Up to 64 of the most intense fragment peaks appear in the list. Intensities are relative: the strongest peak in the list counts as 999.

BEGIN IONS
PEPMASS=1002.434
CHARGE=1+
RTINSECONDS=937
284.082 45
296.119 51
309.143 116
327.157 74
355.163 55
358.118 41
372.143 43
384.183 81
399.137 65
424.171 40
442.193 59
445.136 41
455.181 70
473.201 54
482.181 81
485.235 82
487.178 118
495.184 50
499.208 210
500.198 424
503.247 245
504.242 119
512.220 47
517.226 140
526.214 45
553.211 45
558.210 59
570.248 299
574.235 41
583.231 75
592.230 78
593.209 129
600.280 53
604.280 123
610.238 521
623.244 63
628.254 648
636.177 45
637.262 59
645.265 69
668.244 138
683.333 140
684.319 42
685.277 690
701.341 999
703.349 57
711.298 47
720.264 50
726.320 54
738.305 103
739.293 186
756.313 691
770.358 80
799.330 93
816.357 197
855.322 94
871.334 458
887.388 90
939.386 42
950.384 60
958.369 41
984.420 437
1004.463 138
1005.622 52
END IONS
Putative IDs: {"GEDPTQGADL": "99%"}
Elemental formula: C40H63N11O19
Theoretical neutral mass: 1001.4302 Da
Bonds covered: 8 of 9
Order taken from the database: G1-E2
Explained peaks:
| m/z | ion |
|---|---|
| 701.34 | y(7) |
| 756.31 | b(8) |
| 685.28 | b(7) |
| 628.25 | b(6) |
| 610.24 | b(6)-H2O |
| 871.33 | b(9) |
| 984.42 | precursor-H2O |
| 500.20 | b(5) |
| 570.25 | internal-PTQGAD |
| 503.25 | y(5) |
| 816.36 | y(8) |
| 739.29 | b(8)-NH3 |
| 683.33 | y(7)-H2O |
| 668.24 | b(7)-NH3 |
| 604.28 | y(6) |
| 504.24 | y(5) iso1 |
| 738.31 | b(8)-H2O |
| 799.33 | y(8)-NH3 |
| 485.24 | y(5)-H2O |
| 482.18 | b(5)-H2O |
| 384.18 | internal-PTQG |
| 399.14 | b(4) |
| 442.19 | internal-DPTQ |
| 372.14 | internal-QGAD |
| 684.32 | y(7)-NH3 |

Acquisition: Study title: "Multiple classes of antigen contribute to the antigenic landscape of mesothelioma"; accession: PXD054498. The origin of the sample is Homo sapiens. Pleural effusion cells lysed; HLA class I complexes immunoprecipitated with W6/32 on Protein A resin, eluted with 10% acetic acid, filtered through a 5 kDa cutoff; Evosep One Whisper 20 SPD, timsTOF Pro 2 DDA with iRT peptides. Recorded for this sample: material: pleural effusion cells; clinical group: epithelioid malignant pleural mesothelioma; extract: HLA class I peptides (W6/32 immunoprecipitation). Note that the peptides were measured with no protease digestion. Instrument | Bruker Daltonics timsTOF series.